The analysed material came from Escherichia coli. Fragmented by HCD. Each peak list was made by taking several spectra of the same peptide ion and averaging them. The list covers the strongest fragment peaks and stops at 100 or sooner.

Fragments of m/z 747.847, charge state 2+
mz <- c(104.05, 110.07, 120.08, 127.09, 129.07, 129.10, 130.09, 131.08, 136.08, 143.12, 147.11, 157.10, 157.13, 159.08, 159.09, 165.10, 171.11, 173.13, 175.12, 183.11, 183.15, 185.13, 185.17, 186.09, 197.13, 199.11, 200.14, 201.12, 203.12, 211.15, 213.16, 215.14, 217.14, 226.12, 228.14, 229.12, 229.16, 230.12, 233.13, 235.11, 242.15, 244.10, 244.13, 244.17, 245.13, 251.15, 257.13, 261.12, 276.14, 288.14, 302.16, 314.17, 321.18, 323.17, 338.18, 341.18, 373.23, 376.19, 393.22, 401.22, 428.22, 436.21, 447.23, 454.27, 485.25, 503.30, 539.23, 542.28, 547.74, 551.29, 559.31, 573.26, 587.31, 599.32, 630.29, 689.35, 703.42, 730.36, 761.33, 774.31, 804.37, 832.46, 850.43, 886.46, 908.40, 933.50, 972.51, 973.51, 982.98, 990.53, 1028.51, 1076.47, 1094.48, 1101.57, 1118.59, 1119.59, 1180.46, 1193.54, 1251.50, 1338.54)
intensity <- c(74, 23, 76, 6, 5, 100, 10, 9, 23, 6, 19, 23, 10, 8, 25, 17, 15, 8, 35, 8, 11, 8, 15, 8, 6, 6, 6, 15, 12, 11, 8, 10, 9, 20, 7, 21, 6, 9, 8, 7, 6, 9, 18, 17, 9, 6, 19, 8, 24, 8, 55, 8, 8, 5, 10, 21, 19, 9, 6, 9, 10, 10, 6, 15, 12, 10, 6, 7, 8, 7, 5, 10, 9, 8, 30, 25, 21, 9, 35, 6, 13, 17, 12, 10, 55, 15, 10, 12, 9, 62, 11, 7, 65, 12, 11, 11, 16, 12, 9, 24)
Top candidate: LGMVWFMGHDSSK
Match confidence: confident
Also possible: none in contention
Modifications: none
Formula: C67H99N17O18S2
Monoisotopic mass: 1493.6795 Da
Explained intensity: 43%
Cleavages seen: 10 of 12
Source protein: Chromosome partition protein MukE (mukE, P22524)
Residues: 165-177
Ions assigned: 104.05: imm M; 110.07: imm H; 120.08: imm F; 129.10: y1-H2O; 130.09: y1-NH3; 143.12: a2; 147.11: y1; 159.09: imm W; 171.11: b2; 288.14: int. GMV; 302.16: b3; 321.18: y3; 373.23: a4; 401.22: b4; 436.21: y4; 539.23: y9-NH3^2; 547.74: y9^2; 559.31: a5; 573.26: y5; 587.31: b5; 630.29: y6; 761.33: y7; 908.40: y8; 1076.47: y9-H2O; 1094.48: y9; 1193.54: y10